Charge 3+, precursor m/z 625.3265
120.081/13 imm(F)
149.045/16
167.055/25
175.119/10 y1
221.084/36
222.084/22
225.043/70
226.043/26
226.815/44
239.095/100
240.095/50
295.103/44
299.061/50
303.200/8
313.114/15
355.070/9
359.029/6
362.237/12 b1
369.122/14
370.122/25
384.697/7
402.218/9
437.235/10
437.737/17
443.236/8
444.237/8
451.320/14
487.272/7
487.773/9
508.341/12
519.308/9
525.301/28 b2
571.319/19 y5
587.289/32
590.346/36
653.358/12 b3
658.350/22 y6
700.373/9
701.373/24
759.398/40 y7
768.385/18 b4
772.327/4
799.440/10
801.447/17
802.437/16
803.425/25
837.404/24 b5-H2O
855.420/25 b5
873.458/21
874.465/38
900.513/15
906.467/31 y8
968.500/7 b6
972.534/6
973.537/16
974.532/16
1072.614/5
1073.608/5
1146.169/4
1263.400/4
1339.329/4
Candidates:
1. (+304.21)-GYQDSLFTSPEVAR [99%]
Mods: a TMTpro tag on the N-terminus
Molecular formula: C77[13C]7H129N19[15N]2O27
Mass error: +1.8 ppm
Intensity explained: 21%
Bonds covered: 10 of 13
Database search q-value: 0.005
Neutral mass: 1872.958 Da
Order not fixed by the main ion series: P10-A13

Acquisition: Cleaved with trypsin. Data acquired on Orbitrap Fusion Lumos.